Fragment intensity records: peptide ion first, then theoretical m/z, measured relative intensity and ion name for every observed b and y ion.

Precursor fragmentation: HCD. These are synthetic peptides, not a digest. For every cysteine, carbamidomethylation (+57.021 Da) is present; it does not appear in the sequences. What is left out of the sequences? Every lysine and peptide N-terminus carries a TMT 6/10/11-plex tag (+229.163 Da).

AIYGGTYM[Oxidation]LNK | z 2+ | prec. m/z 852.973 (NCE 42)
1. (301.207,100) [b1+]
2. (376.276,22) [y1+]
3. (414.291,50) [b2+]
4. (490.319,19) [y2+]
5. (577.355,18) [b3+]
6. (603.403,11) [y3+]
7. (634.376,10) [b4+]
8. (691.398,11) [b5+]
9. (792.445,16) [b6+]
10. (955.509,8) [b7+]

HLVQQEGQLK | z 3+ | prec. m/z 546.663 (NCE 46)
1. (184.118,3) [b1++]
2. (240.660,5) [b2++]
3. (290.194,3) [b3++]
4. (354.224,7) [b4++]
5. (367.229,100) [b1+]
6. (376.276,54) [y1+]
7. (480.313,81) [b2+]
8. (489.360,30) [y2+]
9. (579.382,39) [b3+]
10. (617.418,4) [y3+]
11. (674.440,15) [y4+]
12. (707.440,13) [b4+]
13. (803.482,4) [y5+]
14. (835.499,2) [b5+]

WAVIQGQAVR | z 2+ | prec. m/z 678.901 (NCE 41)
1. (175.119,74) [y1+]
2. (274.187,8) [y2+]
3. (345.224,9) [y3+]
4. (416.250,49) [b1+]
5. (473.283,5) [y4+]
6. (487.287,75) [b2+]
7. (530.305,15) [y5+]
8. (586.355,100) [b3+]
9. (658.363,12) [y6+]
10. (699.439,44) [b4+]
11. (771.447,18) [y7+]
12. (827.498,13) [b5+]
13. (870.516,15) [y8+]
14. (884.519,11) [b6+]
15. (941.553,32) [y9+]
16. (1012.578,6) [b7+]
17. (1083.615,2) [b8+]

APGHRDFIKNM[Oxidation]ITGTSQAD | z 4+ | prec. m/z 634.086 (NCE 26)
1. (134.045,22) [y1+]
2. (205.082,30) [y2+]
3. (301.207,4) [b1+]
4. (333.140,3) [y3+]
5. (420.173,1) [y4+]
6. (432.238,3) [b6++]
7. (494.298,3) [b9+++]
8. (532.312,4) [b10+++]
9. (581.324,12) [b11+++]
10. (619.019,30) [b12+++]
11. (652.701,28) [b13+++]
12. (671.708,19) [b14+++]
13. (705.391,39) [b15+++]
14. (734.402,45) [b16+++]
15. (777.088,100) [b17+++]
16. (800.767,9) [b18+++]

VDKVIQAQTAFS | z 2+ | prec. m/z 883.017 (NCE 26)
1. (253.118,3) [y2+]
2. (329.239,2) [b1+]
3. (425.203,1) [y4+]
4. (444.266,7) [b2+]
5. (553.262,2) [y5+]
6. (571.371,11) [b6++]
7. (606.889,9) [b7++]
8. (624.299,1) [y6+]
9. (670.919,34) [b8++]
10. (721.443,49) [b9++]
11. (752.357,2) [y7+]
12. (756.961,100) [b10++]
13. (801.523,2) [b3+]
14. (830.495,87) [b11++]
15. (900.592,6) [b4+]
16. (1013.676,9) [b5+]
17. (1141.734,8) [b6+]
18. (1212.772,6) [b7+]
19. (1321.768,6) [y10+]
20. (1340.830,5) [b8+]
21. (1436.795,2) [y11+]
22. (1441.878,1) [b9+]
23. (1512.915,2) [b10+]

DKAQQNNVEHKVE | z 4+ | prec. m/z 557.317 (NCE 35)
1. (148.060,2) [y1+]
2. (247.129,2) [y2+]
3. (345.197,4) [b1+]
4. (351.731,5) [b2++]
5. (371.226,25) [y4++]
6. (387.250,17) [b3++]
7. (435.748,4) [y5++]
8. (451.279,35) [b4++]
9. (485.282,2) [y6++]
10. (515.308,30) [b5++]
11. (541.627,25) [b10+++]
12. (542.303,7) [y7++]
13. (572.330,42) [b6++]
14. (604.387,33) [y3+]
15. (629.351,100) [b7++]
16. (678.885,27) [b8++]
17. (741.446,37) [y4+]
18. (743.407,53) [b9++]
19. (870.488,24) [y5+]
20. (969.557,2) [y6+]

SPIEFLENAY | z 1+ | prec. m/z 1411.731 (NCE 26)
1. (317.202,15) [b1+]
2. (527.339,17) [b3+]
3. (656.382,37) [b4+]
4. (756.356,1) [y6+]
5. (803.450,45) [b5+]
6. (885.399,1) [y7+]
7. (916.534,61) [b6+]
8. (1045.577,75) [b7+]
9. (1095.536,26) [y9+]
10. (1159.620,65) [b8+]
11. (1230.657,100) [b9+]

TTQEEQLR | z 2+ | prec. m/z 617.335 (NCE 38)
1. (175.119,100) [y1+]
2. (288.203,10) [y2+]
3. (331.218,25) [b1+]
4. (416.262,31) [y3+]
5. (432.266,16) [b2+]
6. (545.304,29) [y4+]
7. (560.324,28) [b3+]
8. (674.347,6) [y5+]
9. (689.367,51) [b4+]
10. (802.405,9) [y6+]
11. (818.409,49) [b5+]
12. (903.453,26) [y7+]
13. (946.468,45) [b6+]
14. (1059.552,17) [b7+]

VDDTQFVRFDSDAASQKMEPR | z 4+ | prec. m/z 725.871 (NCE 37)
1. (175.119,20) [y1+]
2. (272.172,100) [y2+]
3. (329.239,6) [b1+]
4. (401.214,1) [y3+]
5. (444.266,10) [b2+]
6. (445.260,2) [y5++]
7. (532.255,1) [y4+]
8. (552.805,2) [y7++]
9. (559.292,23) [b3+]
10. (588.324,1) [y8++]
11. (595.822,4) [b8++]
12. (623.842,23) [y9++]
13. (660.340,4) [b4+]
14. (681.356,1) [y10++]
15. (724.872,10) [y11++]
16. (726.870,14) [b10++]
17. (770.386,1) [b11++]
18. (781.397,14) [y18+++]
19. (782.385,5) [y12++]
20. (788.399,8) [b5+]
21. (790.409,7) [b17+++]
22. (819.739,2) [y19+++]
23. (827.899,18) [b12++]
24. (834.090,4) [b18+++]
25. (855.920,5) [y13++]
26. (858.081,1) [y20+++]
27. (863.418,4) [b13++]
28. (877.104,19) [b19+++]
29. (898.936,1) [b14++]
30. (909.455,4) [b20+++]
31. (935.467,4) [b6+]

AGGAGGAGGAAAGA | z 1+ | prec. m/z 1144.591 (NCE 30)
1. (301.207,19) [b1+]
2. (358.229,19) [b2+]
3. (415.250,19) [b3+]
4. (486.287,49) [b4+]
5. (543.309,30) [b5+]
6. (600.330,40) [b6+]
7. (671.367,52) [b7+]
8. (728.389,37) [b8+]
9. (785.410,57) [b9+]
10. (856.447,91) [b10+]
11. (927.485,100) [b11+]
12. (998.522,85) [b12+]
13. (1055.543,34) [b13+]

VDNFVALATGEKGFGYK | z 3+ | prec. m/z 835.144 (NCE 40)
1. (329.239,43) [b1+]
2. (376.276,61) [y1+]
3. (444.266,100) [b2+]
4. (539.339,14) [y2+]
5. (558.308,66) [b3+]
6. (579.358,19) [y6++]
7. (596.361,42) [y3+]
8. (643.879,3) [y7++]
9. (672.390,13) [y8++]
10. (705.377,84) [b4+]
11. (722.914,12) [y9++]
12. (743.429,16) [y4+]
13. (758.432,10) [y10++]
14. (800.450,41) [y5+]
15. (804.445,60) [b5+]
16. (814.974,6) [y11++]
17. (850.493,15) [y12++]
18. (852.490,6) [b12++]
19. (875.482,59) [b6+]
20. (881.001,5) [b13++]
21. (900.027,6) [y13++]
22. (988.567,24) [b7+]
23. (1059.604,12) [b8+]
24. (1157.708,8) [y6+]
25. (1160.651,5) [b9+]
26. (1343.772,6) [y8+]
27. (1444.820,6) [y9+]

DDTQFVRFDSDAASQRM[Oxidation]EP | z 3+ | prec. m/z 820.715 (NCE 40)
1. (116.071,18) [y1+]
2. (345.197,19) [b1+]
3. (460.224,49) [b2+]
4. (546.288,18) [b7++]
5. (561.272,18) [b3+]
6. (619.822,3) [b8++]
7. (677.335,61) [b9++]
8. (689.330,55) [b4+]
9. (720.852,3) [b10++]
10. (778.365,100) [b11++]
11. (813.883,27) [b12++]
12. (836.399,42) [b5+]
13. (849.402,25) [b13++]
14. (892.918,16) [b14++]
15. (905.415,4) [y8+]
16. (935.467,15) [b6+]
17. (956.947,22) [b15++]